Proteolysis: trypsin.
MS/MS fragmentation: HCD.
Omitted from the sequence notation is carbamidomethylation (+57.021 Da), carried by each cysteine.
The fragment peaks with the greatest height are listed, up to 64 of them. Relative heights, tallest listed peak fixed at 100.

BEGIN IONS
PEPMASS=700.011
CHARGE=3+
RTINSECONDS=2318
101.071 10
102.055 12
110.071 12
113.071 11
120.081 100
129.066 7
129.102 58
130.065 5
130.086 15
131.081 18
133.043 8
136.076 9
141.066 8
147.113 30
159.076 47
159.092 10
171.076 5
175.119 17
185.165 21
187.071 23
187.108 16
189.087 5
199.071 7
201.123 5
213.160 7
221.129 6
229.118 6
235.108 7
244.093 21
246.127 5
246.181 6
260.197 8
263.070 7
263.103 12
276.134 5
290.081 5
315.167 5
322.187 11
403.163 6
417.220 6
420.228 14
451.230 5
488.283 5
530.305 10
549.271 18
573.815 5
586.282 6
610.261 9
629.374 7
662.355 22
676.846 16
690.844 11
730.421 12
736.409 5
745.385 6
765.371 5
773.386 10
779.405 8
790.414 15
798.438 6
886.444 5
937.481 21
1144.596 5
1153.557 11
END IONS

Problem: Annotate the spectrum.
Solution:
y1 +K	147.113
y2 +L	260.197
y3 +C	420.228
y4 +E	549.271
y5 +I	662.355
y6 +Q	790.414
y7 +F	937.481
y9 +DT	1153.557
b2 +VL	213.160
b7	798.438
y1-H2O	129.102
y1-NH3	130.086
y6-NH3	773.386
a2	185.165
int(IEC)	403.163
imm. Q	101.071
imm. E	102.055
imm. F	120.081
imm. C(cam)	133.043

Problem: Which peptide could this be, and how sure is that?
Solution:
  VLKDNEVM[+15.9949]DTFQIECLK (confidence 99%)

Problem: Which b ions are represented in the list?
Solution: b2 and b7.